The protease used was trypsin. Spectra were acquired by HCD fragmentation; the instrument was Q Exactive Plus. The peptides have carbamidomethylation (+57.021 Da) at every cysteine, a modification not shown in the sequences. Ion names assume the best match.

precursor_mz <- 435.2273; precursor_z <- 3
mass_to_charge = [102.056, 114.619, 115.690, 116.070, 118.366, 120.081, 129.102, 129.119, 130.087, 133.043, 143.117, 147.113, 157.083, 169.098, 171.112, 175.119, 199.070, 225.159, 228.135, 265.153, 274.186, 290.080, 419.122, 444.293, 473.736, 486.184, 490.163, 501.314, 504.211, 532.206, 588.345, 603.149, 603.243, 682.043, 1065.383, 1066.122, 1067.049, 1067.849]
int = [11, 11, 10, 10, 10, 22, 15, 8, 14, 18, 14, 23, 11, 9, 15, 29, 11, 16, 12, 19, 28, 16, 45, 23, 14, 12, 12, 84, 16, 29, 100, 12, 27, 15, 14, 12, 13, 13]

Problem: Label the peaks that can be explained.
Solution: {"y1 +R": 175.119, "y2 +V": 274.186, "y4 +GL": 444.293, "y5 +G": 501.314, "y6 +S": 588.345, "b2 +CE": 290.080, "b3 +E": 419.122, "b4 +I": 532.206, "b5 +A": 603.243, "a1": 133.043, "a4": 504.211, "internal-GL-CO": 143.117, "internal-GL": 171.112, "internal-GGL": 228.135, "Imm-E": 102.056}

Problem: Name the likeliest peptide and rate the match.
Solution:
1. CEEIALSGGLVR: near certain

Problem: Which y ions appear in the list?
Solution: y1, y2, y4, y5 and y6.